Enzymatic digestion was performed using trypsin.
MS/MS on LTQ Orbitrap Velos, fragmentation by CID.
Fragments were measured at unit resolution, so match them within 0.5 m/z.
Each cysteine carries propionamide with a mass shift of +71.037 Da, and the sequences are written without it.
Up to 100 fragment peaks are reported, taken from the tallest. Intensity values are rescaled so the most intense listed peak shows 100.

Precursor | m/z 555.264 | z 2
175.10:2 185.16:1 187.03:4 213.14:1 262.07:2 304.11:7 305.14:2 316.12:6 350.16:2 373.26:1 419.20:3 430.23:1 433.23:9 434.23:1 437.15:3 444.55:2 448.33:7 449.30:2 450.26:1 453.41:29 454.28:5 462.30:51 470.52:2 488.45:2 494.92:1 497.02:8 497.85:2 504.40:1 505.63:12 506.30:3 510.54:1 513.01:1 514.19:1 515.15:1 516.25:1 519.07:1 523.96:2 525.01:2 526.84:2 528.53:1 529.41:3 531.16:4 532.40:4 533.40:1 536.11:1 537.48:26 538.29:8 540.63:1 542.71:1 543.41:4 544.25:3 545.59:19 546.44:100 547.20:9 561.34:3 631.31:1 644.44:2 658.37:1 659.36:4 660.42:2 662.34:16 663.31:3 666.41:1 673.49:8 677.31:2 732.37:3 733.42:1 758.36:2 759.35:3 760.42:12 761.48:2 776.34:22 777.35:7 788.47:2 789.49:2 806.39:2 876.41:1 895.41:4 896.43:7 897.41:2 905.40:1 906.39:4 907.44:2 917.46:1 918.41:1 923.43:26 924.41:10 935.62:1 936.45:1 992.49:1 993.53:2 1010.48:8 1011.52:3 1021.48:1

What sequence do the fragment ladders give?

The precursor at m/z 555.264 with charge 2+ has a neutral mass of 1108.513 Da.

y series from the C-terminal end, starting value H2O + H+ (19.018):
y1 175.10: +156.08 = R
y2 304.11: +129.01 = E
y3 433.23: +129.12 = E
y4 561.34: +128.11 = K/Q
y5 662.34: +101.00 = T
y6 776.34: +114.00 = N
y7 923.43: +147.09 = F
y8 1010.48: +87.05 = S
Step from the last y ion to MH+: 99.04 = V

b ladder (N-terminus first), start = proton (1.007):
b? 187.03: +186.02 = possibly W, or A + D, or E + G, or S + V
b? 448.33: +261.30 = possibly C(+71.04) + S, or F + N, or M(+15.99) + N

The sequence assigned to this spectrum is VSFNTQEER, and its computed mass is 1108.515 Da. The steps do not tell K from Q, so the letters chosen there are not shown by the ladders.

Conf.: very strong
Peaks accounted for:
y1	175.10
b2	187.03
y2	304.11
b3-18	316.12
y3	433.23
y3+i	434.23
b4	448.33
b4+i	449.30
y7-18(2+)	453.41
y7(2+)	462.30
y8(2+)	505.63
y4-18	543.41
parent-18(2+)	546.44
y4	561.34
b6-18	659.36
y5	662.34
y5+i	663.31
y6-18	758.36
y6-17	759.35
y6	776.34
y6+i	777.35
b7-17	789.49
y7-17	906.39
y7	923.43
y7+i	924.41
y8	1010.48
y8+i	1011.52